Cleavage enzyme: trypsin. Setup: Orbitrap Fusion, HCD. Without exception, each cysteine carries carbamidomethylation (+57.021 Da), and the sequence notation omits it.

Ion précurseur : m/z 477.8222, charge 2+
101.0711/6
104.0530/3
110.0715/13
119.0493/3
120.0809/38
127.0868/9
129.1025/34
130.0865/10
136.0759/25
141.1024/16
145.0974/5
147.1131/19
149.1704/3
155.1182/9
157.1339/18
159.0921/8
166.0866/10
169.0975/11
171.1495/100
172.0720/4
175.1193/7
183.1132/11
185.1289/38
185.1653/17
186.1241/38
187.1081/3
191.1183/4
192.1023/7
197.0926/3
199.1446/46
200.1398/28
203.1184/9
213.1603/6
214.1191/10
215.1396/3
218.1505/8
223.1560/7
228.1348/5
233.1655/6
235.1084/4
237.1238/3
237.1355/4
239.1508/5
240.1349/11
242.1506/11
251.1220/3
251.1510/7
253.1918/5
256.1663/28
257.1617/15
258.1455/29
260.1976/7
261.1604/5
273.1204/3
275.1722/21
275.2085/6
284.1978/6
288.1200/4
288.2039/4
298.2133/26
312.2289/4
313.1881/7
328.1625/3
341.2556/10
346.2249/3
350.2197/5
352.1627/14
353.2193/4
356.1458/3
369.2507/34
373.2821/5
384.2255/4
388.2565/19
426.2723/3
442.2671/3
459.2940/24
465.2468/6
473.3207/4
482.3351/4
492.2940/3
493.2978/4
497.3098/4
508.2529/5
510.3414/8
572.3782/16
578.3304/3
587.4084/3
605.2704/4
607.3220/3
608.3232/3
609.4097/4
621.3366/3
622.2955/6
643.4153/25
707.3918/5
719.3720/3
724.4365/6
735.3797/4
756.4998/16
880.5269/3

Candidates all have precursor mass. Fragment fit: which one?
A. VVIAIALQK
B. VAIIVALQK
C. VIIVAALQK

Which one? A, VVIAIALQK. Ion types: b and y; matched: 9 for A, 5 for B and 5 for C.

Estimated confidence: 99%
Assigned peaks:
| m/z | ion |
|---|---|
| 101.07 | Q immonium |
| 129.10 | y1-H2O |
| 130.09 | y1-NH3 |
| 147.11 | y1 |
| 171.15 | a2 |
| 199.14 | b2 |
| 256.17 | int. AIA |
| 257.16 | y2-H2O |
| 258.15 | y2-NH3 |
| 275.17 | y2 |
| 284.20 | int. VIA |
| 298.21 | int. IAI |
| 312.23 | b3 |
| 313.19 | int. ALQ |
| 369.25 | int. IAIA |
| 388.26 | y3 |
| 426.27 | int. IALQ |
| 442.27 | y4-NH3 |
| 459.29 | y4 |
| 572.38 | y5 |
| 643.42 | y6 |
| 756.50 | y7 |